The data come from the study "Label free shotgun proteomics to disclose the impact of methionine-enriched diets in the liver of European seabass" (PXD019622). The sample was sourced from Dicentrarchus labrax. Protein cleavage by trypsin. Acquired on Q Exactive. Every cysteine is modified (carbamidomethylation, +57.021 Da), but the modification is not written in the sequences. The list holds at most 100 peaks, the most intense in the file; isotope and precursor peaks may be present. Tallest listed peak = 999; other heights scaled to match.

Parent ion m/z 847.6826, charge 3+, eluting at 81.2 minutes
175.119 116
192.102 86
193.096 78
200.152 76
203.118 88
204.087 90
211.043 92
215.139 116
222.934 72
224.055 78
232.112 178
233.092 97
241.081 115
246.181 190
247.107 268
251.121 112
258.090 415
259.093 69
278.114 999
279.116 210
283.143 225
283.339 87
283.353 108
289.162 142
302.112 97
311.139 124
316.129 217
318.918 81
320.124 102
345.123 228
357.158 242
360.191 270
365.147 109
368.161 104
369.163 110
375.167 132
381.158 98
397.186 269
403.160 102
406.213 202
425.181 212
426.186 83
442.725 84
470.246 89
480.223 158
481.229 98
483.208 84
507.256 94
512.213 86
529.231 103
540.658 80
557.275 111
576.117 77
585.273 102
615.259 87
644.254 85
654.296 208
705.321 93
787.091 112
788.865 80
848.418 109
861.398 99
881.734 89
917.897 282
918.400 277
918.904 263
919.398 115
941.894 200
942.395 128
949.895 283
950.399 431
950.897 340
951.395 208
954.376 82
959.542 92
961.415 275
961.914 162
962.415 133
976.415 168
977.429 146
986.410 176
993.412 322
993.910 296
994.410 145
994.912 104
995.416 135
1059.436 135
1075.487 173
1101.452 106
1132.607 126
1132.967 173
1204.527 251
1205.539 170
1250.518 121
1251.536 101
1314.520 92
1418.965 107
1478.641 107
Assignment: GGYFMSPCVLDNCRDDM[+15.9949]TCVK
Estimated confidence: fairly high, 90%
Modified residues: oxidation on M17
Molecular formula: C103H161N29O36S5
Calculated monoisotopic mass: 2540.0263 Da
Bonds covered: 9 of 20
Observed mass: 2540.026 Da
Residues whose order the peaks leave open: G1-Y3, P7-D11, N12-D16, V20-K21
Fragment annotation: 246.181 = y2; 278.114 = b3; 279.116 = b3 isotope; 345.123 = internal-SPC; 357.158 = internal-PCV; 368.161 = internal-GYF; 397.186 = a4; 406.213 = y3; 425.181 = b4; 426.186 = b4 isotope; 470.246 = internal-PCVL; 507.256 = y4; 512.213 = y8-NH3^2+; 585.273 = internal-PCVLD; 654.296 = y5; 705.321 = y6-CH4SO; 917.897 = y15-CH4SO^2+; 918.400 = y15-CH4SO^2+ isotope; 918.904 = y15-CH4SO^2+ 2nd isotope; 919.398 = y15-CH4SO^2+ 3rd isotope; 949.895 = y15^2+; 950.399 = y15^2+ isotope; 950.897 = y15^2+ 2nd isotope; 951.395 = y15^2+ 3rd isotope; 961.415 = y16-CH4SO^2+; 961.914 = y16-CH4SO^2+ isotope; 962.415 = y16-CH4SO^2+ 2nd isotope; 993.412 = y16^2+; 993.910 = y16^2+ isotope; 994.410 = y16^2+ 2nd isotope; 994.912 = y16^2+ 3rd isotope; 1250.518 = y10-CH4SO; 1314.520 = y10; 1478.641 = y12-CH4SO